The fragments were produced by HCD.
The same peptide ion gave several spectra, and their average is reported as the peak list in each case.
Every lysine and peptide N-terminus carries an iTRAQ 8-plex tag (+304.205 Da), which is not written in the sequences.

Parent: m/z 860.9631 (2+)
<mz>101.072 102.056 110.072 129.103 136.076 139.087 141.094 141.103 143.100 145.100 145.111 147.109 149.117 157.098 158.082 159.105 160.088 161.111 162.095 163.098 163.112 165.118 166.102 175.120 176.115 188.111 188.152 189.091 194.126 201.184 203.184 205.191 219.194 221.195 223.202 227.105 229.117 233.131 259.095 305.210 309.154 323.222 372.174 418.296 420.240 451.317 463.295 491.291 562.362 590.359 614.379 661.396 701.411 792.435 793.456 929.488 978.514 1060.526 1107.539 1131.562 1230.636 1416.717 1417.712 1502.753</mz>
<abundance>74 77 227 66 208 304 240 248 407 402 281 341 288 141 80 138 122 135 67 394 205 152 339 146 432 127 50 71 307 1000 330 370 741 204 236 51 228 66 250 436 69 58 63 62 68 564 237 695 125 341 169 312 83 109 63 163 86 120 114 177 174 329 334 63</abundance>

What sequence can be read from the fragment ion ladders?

The 2+ precursor ion, m/z 860.9631, has neutral mass 1719.912 Da.

The y ladder begins at 19.018 (water plus a proton) and is read from the C-terminus:
y1 451.317: +432.299 = K(+304.21)
y2 614.379: +163.062 = Y
y ion 929.488: +315.109 = a gap, perhaps E + W
y ion 1060.526: +131.038 = M
y ion 1131.562: +71.036 = A
y ion 1230.636: +99.074 = V
Final y -> MH+: 490.28 = W with the terminal +304.21

b ladder from the N-terminus, baseline proton = 1.007:
b1 491.291: +490.284 = W with the terminal +304.21
b2 590.359: +99.068 = V
b3 661.396: +71.037 = A
b4 792.435: +131.039 = M
b ion 1107.539: +315.104 = a gap, perhaps E + W
MH+ - H2O - last b ion: 595.37 = a gap, perhaps K(+304.21) + Y

These singly charged ions give only part of the sequence: WVAM<gap 315.104>YK.

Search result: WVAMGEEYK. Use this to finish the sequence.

- GEE: calculated 315.107, observed 315.104
Calculated mass 1719.912 Da; observed 1719.912 Da.

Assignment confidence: 0.99
Peak identities: 451.317 [y1], 614.379 [y2], 929.488 [y5], 1060.526 [y6], 1131.562 [y7], 1230.636 [y8], 491.291 [b1], 590.359 [b2], 661.396 [b3], 792.435 [b4], 1107.539 [b7], 463.295 [a1], 562.362 [a2], 102.056 [imm E], 136.076 [imm Y], 305.210 [tag ion]